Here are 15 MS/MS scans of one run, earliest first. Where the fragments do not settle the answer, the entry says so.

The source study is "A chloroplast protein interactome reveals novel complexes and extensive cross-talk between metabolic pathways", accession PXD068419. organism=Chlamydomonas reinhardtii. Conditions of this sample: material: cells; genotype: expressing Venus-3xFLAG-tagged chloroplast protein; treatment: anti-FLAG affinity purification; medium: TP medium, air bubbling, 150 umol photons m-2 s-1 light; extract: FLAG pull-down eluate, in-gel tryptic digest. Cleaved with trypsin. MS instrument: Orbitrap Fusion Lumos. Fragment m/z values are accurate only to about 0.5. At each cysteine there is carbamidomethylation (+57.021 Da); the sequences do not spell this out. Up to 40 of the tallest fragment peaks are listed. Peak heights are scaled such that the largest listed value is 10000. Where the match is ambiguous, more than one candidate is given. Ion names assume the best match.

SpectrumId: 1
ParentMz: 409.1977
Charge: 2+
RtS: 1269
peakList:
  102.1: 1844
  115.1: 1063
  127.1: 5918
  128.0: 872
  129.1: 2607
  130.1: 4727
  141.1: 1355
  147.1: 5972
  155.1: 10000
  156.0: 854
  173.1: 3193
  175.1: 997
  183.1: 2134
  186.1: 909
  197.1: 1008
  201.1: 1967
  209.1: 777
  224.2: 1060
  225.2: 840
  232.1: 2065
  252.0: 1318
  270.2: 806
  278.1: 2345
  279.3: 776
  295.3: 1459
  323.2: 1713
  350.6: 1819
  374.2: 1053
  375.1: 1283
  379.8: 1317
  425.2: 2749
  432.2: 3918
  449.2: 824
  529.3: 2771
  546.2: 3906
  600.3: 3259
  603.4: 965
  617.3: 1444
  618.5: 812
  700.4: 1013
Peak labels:
102.1,a1
129.1,y1-H2O
130.1,y1-NH3
147.1,y1
173.1,a2
183.1,b2-H2O
201.1,b2
278.1,y2
375.1,y3
425.2,b5-H2O
432.2,y4
529.3,y5-NH3
546.2,y5
600.3,y6-NH3
617.3,y6
Interpretation: EAANGPMK, probability 99%
Formula: C33H56N10O12S
Theoretical neutral mass: 816.3800 Da
Mass error: +1.0 ppm
Bond coverage: 6 of 7

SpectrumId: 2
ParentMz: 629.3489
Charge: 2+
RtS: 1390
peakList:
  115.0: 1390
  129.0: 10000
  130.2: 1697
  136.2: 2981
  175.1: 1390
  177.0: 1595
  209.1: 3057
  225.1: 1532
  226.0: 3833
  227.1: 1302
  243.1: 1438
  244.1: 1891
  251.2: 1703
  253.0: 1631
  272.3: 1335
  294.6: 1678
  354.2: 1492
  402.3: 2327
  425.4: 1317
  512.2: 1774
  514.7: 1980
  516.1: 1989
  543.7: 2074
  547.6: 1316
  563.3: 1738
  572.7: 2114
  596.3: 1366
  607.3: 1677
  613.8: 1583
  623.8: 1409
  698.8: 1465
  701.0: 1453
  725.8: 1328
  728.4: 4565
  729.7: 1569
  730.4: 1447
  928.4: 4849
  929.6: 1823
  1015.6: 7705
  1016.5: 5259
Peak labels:
175.1,y1
225.1,b2-H2O
226.0,b2-NH3
243.1,b2
272.3,y2
512.2,b5-H2O
728.4,y7
928.4,y9
1015.6,y10
1016.5,y10 isotope
Interpretation: NKSSIVTAQGPR, probability 99%
Formula: C52H92N18O18
Theoretical neutral mass: 1256.6837 Da
Mass error: -0.4 ppm
Bond coverage: 5 of 11

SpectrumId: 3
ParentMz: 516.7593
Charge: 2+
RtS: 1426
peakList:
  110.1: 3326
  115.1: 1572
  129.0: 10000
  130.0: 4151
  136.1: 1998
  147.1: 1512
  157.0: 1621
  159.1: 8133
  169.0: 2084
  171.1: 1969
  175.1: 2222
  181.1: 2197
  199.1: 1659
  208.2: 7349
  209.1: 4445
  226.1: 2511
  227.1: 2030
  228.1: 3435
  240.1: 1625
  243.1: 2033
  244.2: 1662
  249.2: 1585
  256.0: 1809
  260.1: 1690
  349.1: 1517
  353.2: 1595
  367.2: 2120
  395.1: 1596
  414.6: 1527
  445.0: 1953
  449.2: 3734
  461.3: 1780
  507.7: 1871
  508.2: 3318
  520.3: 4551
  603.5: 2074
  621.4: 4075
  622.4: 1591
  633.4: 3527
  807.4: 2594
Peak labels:
129.0,y1-H2O
147.1,y1
159.1,imm(W)
208.2,b2-H2O
226.1,b2
243.1,y2-H2O
395.1,b3-NH3
449.2,y4
508.2,p-H2O^2+
520.3,y5
621.4,y6
622.4,y6 isotope
807.4,y7
Interpretation: QPWTATSNK, probability 99%
Formula: C45H69N13O15
Theoretical neutral mass: 1031.5036 Da
Mass error: +0.4 ppm
Bond coverage: 5 of 8

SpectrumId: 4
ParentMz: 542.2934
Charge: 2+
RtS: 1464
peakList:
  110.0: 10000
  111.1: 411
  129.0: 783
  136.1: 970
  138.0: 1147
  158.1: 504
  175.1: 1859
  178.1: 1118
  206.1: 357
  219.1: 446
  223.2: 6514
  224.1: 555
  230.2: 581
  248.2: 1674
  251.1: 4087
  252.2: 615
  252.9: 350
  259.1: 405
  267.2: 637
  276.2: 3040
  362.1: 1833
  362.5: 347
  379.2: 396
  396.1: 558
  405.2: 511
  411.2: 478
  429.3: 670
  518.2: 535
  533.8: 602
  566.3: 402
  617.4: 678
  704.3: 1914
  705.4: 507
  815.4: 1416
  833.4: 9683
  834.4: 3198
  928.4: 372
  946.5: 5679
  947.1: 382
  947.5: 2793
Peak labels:
158.1,y1-NH3
175.1,y1
223.2,a2
251.1,b2
259.1,y2-NH3
276.2,y2
362.1,b3-H2O
405.2,y3
518.2,y4
566.3,b5
617.4,y5
704.3,y6
705.4,y6 isotope
815.4,y7-H2O
833.4,y7
834.4,y7 isotope
928.4,y8-H2O
946.5,y8
Interpretation: HLESVIETR, probability 99%
Formula: C46H78N14O16
Theoretical neutral mass: 1082.5720 Da
Mass error: +0.2 ppm
Bond coverage: 8 of 8

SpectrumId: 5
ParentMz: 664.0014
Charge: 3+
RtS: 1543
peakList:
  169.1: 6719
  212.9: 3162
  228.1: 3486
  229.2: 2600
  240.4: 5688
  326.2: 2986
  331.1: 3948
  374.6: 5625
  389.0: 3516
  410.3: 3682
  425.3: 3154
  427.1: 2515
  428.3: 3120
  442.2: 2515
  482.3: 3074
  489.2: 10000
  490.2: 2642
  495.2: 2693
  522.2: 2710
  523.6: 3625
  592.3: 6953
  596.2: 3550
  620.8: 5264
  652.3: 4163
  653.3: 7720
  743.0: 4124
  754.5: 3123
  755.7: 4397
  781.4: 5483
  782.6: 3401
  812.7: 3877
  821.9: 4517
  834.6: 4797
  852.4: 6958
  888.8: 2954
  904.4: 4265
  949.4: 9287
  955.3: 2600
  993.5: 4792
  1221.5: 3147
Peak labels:
228.1,b2
331.1,y3
427.1,y8^2+
428.3,b4
489.2,y5
490.2,y5 isotope
596.2,b6
652.3,y6
781.4,y7
782.6,y7 isotope
852.4,y8
949.4,y9
Interpretation: KVEAPASSVGDPAEYGTGVR, probability 90%
Formula: C85H136N24O31
Theoretical neutral mass: 1988.9803 Da
Mass error: +1.0 ppm
Bond coverage: 9 of 19

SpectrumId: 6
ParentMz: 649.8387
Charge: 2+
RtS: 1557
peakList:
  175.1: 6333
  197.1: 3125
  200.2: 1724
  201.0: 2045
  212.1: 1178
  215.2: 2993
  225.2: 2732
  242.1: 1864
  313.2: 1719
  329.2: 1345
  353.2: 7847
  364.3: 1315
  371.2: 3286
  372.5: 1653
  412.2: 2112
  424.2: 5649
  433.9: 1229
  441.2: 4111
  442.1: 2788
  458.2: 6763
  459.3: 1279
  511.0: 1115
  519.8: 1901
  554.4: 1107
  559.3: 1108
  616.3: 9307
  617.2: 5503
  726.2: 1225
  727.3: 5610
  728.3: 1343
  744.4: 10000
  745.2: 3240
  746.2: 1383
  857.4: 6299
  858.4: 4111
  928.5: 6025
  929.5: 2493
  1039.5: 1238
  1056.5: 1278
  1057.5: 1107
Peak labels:
175.1,y1
215.2,a2
225.2,b2-H2O
353.2,b3-H2O
371.2,b3
424.2,b4-H2O
441.2,y4-NH3
458.2,y4
459.3,y4 isotope
519.8,y10-H2O^2+
559.3,y5
616.3,y6
744.4,y7
745.2,y7 isotope
857.4,y8
858.4,y8 isotope
928.5,y9
929.5,y9 isotope
1039.5,y10-NH3
1056.5,y10
Interpretation: ELQALQGTPADR, probability 99%
Formula: C54H91N17O20
Theoretical neutral mass: 1297.6626 Da
Mass error: +0.2 ppm
Bond coverage: 8 of 11

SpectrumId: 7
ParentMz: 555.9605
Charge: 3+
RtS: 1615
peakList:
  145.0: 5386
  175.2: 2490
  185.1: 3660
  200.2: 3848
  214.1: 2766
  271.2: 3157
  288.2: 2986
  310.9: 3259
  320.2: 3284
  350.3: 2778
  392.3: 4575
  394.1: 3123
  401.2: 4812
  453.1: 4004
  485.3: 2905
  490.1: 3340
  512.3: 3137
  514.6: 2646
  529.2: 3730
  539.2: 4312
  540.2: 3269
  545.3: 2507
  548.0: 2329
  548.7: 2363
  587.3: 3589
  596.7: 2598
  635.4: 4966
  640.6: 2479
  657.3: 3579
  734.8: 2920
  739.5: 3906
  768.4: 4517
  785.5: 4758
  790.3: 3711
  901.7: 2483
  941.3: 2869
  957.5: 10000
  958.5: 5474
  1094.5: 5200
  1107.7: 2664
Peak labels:
145.0,b2
175.2,y1
214.1,b3-H2O
288.2,y2
401.2,y3
529.2,y4
548.0,y9^2+
657.3,y5
785.5,y6
790.3,y14^2+
957.5,y8
958.5,y8 isotope
1094.5,y9
Interpretation: SGSNLLHGDQQQLLR, probability 99%
Formula: C69H116N24O24
Theoretical neutral mass: 1664.8594 Da
Mass error: +0.1 ppm
Bond coverage: 10 of 14

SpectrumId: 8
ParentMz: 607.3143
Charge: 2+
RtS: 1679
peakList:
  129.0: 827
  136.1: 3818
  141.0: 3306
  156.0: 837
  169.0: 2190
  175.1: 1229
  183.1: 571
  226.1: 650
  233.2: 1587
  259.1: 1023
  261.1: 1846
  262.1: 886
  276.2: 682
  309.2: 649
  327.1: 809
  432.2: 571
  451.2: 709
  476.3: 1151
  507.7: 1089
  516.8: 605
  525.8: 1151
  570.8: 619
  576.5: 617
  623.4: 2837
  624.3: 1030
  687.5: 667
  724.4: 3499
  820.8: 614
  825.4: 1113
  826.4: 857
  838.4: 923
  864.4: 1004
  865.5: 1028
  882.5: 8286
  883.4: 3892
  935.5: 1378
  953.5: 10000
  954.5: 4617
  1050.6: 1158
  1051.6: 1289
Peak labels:
175.1,y1
233.2,a2
259.1,y2-NH3
261.1,b2
276.2,y2
476.3,y4
516.8,y10-H2O^2+
525.8,y10^2+
623.4,y5
624.3,y5 isotope
724.4,y6
825.4,b8 or y7
864.4,y8-H2O
865.5,y8-NH3
882.5,y8
883.4,y8 isotope
935.5,y9-H2O
953.5,y9
954.5,y9 isotope
1050.6,y10
Interpretation: YPAGTTFSITR, probability 99%
Formula: C55H84N14O17
Theoretical neutral mass: 1212.6139 Da
Mass error: +0.1 ppm
Bond coverage: 8 of 10

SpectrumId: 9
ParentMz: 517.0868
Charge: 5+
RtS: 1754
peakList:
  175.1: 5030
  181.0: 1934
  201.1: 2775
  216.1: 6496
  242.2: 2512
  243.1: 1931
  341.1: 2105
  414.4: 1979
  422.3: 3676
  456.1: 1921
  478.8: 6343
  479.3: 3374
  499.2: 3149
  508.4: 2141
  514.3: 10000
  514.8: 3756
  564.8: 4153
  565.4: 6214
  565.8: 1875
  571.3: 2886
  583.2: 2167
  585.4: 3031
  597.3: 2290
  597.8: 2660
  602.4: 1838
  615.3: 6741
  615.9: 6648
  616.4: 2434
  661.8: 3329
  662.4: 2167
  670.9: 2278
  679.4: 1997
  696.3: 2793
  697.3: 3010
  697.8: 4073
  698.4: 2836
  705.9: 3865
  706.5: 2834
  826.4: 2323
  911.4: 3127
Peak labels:
175.1,y1
216.1,b2
422.3,y7^2+
456.1,b8^2+
478.8,y8^2+
564.8,y10^2+
571.3,b5
602.4,y5
615.3,y11^2+
679.4,y12^2+
826.4,y7-NH3 or y22-H2O^3+
911.4,b8
Interpretation: SQLKNPQDIEAQTTALQIASLRR, probability 99%
Formula: C109H189N35O37
Theoretical neutral mass: 2580.3984 Da
Mass error: -0.3 ppm
Bond coverage: 10 of 22

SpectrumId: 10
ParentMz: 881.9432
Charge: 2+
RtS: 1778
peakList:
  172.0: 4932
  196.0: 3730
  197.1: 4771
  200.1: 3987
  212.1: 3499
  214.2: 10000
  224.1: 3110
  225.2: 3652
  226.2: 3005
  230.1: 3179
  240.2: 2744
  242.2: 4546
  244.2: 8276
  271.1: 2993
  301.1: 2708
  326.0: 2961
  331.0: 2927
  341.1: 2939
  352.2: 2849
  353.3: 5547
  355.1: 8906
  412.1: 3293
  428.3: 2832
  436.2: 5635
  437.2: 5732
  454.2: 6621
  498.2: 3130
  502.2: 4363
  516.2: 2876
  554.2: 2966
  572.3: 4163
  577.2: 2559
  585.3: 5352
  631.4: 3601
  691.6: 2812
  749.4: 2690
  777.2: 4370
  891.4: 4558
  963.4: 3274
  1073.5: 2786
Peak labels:
214.2,a2
224.1,b2-H2O
225.2,b2-NH3
242.2,b2
244.2,y2
352.2,b3-H2O
353.3,b3-NH3
454.2,b4-NH3
577.2,y5
585.3,b5-NH3
691.6,y6
891.4,y8
1073.5,y10-NH3
Interpretation: QIQTMAQASLNGFEPK, probability 90%
Formula: C76H123N21O25S
Theoretical neutral mass: 1761.8720 Da
Mass error: -0.1 ppm
Bond coverage: 5 of 15

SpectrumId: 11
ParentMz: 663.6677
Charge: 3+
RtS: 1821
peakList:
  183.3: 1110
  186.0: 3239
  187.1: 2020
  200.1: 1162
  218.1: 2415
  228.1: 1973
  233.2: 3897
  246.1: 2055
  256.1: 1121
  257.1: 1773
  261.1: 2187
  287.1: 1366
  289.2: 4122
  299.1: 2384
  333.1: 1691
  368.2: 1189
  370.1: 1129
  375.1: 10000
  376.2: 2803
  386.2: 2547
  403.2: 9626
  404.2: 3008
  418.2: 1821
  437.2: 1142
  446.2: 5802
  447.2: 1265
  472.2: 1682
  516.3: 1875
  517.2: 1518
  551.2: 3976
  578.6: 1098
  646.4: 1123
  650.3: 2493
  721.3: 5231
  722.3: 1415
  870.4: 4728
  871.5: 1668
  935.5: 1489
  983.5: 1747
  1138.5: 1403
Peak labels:
228.1,y2-H2O
246.1,y2
578.6,b11^2+
650.3,y6
721.3,y7
722.3,y7 isotope
870.4,b8
871.5,b8 isotope
935.5,y9
983.5,b9
1138.5,b11-NH3
Interpretation: VADRVVDDLATIASDSDAR, probability 90%
Formula: C81H137N25O33
Theoretical neutral mass: 1987.9811 Da
Mass error: +0.1 ppm
Bond coverage: 7 of 18

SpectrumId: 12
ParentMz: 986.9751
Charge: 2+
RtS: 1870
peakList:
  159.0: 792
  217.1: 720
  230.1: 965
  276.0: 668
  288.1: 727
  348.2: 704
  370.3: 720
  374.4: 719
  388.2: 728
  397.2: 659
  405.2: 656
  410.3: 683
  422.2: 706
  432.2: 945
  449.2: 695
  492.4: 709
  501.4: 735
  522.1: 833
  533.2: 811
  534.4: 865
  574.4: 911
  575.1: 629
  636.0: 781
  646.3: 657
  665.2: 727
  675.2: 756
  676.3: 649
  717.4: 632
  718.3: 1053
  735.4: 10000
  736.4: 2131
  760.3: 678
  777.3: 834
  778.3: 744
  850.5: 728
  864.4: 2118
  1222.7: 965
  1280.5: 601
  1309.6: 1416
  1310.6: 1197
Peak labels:
159.0,b2
230.1,b3
370.3,y4-H2O
388.2,y4
422.2,a5
432.2,b5-H2O
533.2,b6-H2O
574.4,y11-H2O^2+
646.3,b7-H2O
717.4,y7-H2O
718.3,y7-NH3
735.4,y7
736.4,y7 isotope
850.5,y8
1222.7,y12
1309.6,y13
1310.6,y13 isotope
Interpretation: TGAGYTLSGAMLDPYSAAAR, probability 90%
Formula: C85H133N23O29S
Theoretical neutral mass: 1971.9360 Da
Mass error: -0.2 ppm
Bond coverage: 7 of 19

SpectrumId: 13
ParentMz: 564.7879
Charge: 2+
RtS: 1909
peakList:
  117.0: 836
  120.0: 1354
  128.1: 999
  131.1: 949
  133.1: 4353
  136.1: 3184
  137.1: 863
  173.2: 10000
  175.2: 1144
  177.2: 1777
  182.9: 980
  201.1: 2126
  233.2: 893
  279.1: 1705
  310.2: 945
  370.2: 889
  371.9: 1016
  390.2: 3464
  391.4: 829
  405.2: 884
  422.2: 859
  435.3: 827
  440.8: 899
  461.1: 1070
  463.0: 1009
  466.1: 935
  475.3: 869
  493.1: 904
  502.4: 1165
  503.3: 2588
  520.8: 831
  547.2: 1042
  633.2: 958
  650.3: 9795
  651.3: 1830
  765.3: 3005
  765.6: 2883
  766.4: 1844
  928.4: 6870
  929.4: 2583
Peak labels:
120.0,imm(F)
136.1,imm(Y)
173.2,a2
175.2,y1
201.1,b2
390.2,y3
461.1,b4-H2O
503.3,y4
650.3,y5
651.3,y5 isotope
765.3,y6
928.4,y7
929.4,y7 isotope
Interpretation: SIYDFLSQR, probability 99%
Formula: C51H77N13O16
Theoretical neutral mass: 1127.5611 Da
Mass error: +0.1 ppm
Bond coverage: 6 of 8

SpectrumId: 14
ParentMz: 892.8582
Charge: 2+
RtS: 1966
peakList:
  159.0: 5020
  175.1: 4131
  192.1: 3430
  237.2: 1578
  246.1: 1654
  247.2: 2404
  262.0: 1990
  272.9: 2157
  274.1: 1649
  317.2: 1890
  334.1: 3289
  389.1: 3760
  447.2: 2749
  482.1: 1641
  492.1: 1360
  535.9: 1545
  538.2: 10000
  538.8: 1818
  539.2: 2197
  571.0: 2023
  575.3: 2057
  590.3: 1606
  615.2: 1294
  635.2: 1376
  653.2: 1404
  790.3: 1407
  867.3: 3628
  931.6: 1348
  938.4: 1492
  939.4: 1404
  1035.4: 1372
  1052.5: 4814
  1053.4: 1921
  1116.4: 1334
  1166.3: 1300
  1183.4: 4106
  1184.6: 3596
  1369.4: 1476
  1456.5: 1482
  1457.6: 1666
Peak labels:
159.0,imm(W)
175.1,y1
237.2,a2
247.2,b2-H2O
334.1,b3-H2O
538.2,y4 or b4
615.2,y10-H2O^2+
635.2,y5-H2O
653.2,y5
931.6,y7
1116.4,y9
Interpretation: YTSWMNAM(ox)MDSFER, probability 55% / YTSWMNAMM(ox)DSFER, probability 30%
Localization is not certain.

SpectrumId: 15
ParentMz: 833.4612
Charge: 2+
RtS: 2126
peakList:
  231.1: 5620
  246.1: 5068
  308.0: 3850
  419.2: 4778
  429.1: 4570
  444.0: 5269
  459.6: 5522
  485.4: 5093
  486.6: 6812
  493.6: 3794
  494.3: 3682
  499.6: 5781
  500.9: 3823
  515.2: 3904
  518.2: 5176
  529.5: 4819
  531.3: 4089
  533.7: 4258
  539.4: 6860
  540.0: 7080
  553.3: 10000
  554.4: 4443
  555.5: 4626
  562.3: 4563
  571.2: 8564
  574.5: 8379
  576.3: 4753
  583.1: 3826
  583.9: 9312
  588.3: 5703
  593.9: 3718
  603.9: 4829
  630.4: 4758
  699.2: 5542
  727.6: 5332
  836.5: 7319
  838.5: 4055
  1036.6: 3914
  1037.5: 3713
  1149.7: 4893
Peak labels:
246.1,y2 or a2
553.3,y5
554.4,y5 isotope
630.4,b6
836.5,y7
1036.6,y9
1149.7,y10
Interpretation: CLATALSLPWPPLAR, probability 90%
Formula: C77H124N20O19S
Theoretical neutral mass: 1664.9072 Da
Mass error: +0.4 ppm
Bond coverage: 4 of 14